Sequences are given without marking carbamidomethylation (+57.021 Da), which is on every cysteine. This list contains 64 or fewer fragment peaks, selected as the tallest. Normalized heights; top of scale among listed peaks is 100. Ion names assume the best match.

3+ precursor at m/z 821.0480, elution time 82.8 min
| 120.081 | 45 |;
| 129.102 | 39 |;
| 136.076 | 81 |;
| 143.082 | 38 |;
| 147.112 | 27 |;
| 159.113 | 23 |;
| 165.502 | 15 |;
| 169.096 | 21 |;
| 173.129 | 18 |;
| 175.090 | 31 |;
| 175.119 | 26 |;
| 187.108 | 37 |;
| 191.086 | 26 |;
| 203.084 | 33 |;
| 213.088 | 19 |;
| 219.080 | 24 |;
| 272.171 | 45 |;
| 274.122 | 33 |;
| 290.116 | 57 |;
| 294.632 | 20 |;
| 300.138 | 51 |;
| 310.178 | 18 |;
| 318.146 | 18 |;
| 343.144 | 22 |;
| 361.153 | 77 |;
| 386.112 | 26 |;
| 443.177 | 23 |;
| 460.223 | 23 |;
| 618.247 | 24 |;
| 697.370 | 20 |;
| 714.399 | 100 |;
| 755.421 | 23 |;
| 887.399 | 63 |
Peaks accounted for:
y1	175.119
y2	272.171
y6	714.399
y15++	887.399
b2	187.108
b3	318.146
b5	460.223
y6-NH3	697.370
b2-H2O	169.096
b3-H2O	300.138
a2	159.113
int. AA	143.082
int. MA-CO	175.090
int. SM-CO	191.086
int. MA	203.084
int. DP	213.088
int. SM	219.080
int. MAA	274.122
int. SMA	290.116
int. SMAA	361.153
int. PDET	443.177
F immonium	120.081
Best hit: VSMAAIDPDETPEFEDGQTRPR
Match confidence: probable
Chemical formula: C103H161N29O39S | Cleavages seen: 7 of 21 | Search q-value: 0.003 | Protein match: FK506-binding protein 4 (fpr4, Q4WMV5) | Precursor neutral mass: 2460.122 Da

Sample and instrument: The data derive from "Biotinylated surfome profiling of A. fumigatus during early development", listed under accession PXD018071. The origin of the sample is Aspergillus fumigatus CEA10. Experimental condition: strain: CEA10; extract: SDS buffer extract. Peptides were produced with trypsin as the protease. Mass spectrometer: Q Exactive HF.